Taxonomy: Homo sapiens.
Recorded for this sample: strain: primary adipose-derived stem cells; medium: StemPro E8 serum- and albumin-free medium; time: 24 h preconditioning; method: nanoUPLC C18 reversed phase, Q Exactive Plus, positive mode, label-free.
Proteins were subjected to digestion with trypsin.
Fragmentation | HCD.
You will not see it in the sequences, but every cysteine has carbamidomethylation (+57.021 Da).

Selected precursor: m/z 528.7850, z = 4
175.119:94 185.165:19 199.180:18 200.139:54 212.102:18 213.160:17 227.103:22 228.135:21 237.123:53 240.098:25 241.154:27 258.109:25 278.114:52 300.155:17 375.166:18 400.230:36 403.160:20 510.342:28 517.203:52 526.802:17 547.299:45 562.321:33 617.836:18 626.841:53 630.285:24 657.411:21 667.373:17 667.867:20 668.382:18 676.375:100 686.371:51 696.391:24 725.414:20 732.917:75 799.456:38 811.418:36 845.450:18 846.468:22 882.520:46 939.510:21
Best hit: [+42.0106]-GATYNVIVEALKDQQRHK
Certainty: very likely, 90%
Modified residues: acetylation on the N-terminus; Monoisotopic mass: 2111.1124 Da; Precursor error: -0.7 ppm; Bonds covered: 8 of 17; Organism: Homo sapiens; Measured neutral mass: 2111.111 Da; Order taken from the database: G1-V6, Q14-K18
Matched peaks: 676.38 (y11(2+)), 732.92 (y12(2+)), 626.84 (y10(2+)), 811.42 (y6), 562.32 (y9(2+)), 630.29 (b6-H2O), 696.39 (y5), 939.51 (y7), 667.87 (y11-NH3(2+)), 617.84 (y10-H2O(2+)), 526.80 (y8(2+)), 300.16 (VEA internal), 667.37 (y11-H2O(2+))